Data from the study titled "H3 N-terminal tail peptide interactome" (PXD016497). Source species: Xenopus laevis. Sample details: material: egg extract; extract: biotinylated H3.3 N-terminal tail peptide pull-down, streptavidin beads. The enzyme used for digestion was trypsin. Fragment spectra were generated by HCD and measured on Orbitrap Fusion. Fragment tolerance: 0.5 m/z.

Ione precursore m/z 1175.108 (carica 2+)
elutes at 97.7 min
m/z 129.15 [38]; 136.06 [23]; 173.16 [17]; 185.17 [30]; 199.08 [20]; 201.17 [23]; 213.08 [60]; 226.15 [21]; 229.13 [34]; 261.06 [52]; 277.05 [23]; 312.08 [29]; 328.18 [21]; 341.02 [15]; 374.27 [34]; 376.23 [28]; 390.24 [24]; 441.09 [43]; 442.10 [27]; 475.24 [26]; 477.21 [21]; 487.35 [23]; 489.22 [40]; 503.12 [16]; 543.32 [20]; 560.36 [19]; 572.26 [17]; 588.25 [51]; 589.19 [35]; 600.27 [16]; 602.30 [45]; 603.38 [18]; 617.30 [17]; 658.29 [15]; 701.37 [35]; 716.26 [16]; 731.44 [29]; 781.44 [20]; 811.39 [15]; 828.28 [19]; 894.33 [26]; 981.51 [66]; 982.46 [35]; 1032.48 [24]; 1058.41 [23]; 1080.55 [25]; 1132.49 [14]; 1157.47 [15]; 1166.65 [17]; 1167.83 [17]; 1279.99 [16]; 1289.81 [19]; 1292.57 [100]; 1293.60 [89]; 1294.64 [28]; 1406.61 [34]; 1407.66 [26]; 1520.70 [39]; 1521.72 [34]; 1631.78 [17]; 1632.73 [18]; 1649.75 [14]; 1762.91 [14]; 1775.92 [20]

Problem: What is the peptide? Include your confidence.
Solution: IVVEFLQNNPDVSYEDLLNK [confident]

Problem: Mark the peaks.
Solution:
mz,ion
129.15,y1-H2O
136.06,Imm-Y
185.17,a2
213.08,b2
261.06,y2
312.08,b3
374.27,y3
441.09,b4
487.35,y4
560.36,a5
588.25,b5
602.30,y5
603.38,y5 isotope
701.37,b6
731.44,y6
811.39,b7-H2O
894.33,y7
981.51,y8
982.46,y8 isotope
1080.55,y9
1292.57,y11
1293.60,y11 isotope
1406.61,y12
1407.66,y12 isotope
1520.70,y13
1521.72,y13 isotope
1631.78,y14-NH3
1632.73,y14-NH3 isotope

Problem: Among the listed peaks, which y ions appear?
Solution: y2, y3, y4, y5, y6, y7, y8, y9, y11, y12 and y13.

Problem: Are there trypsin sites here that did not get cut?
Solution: None.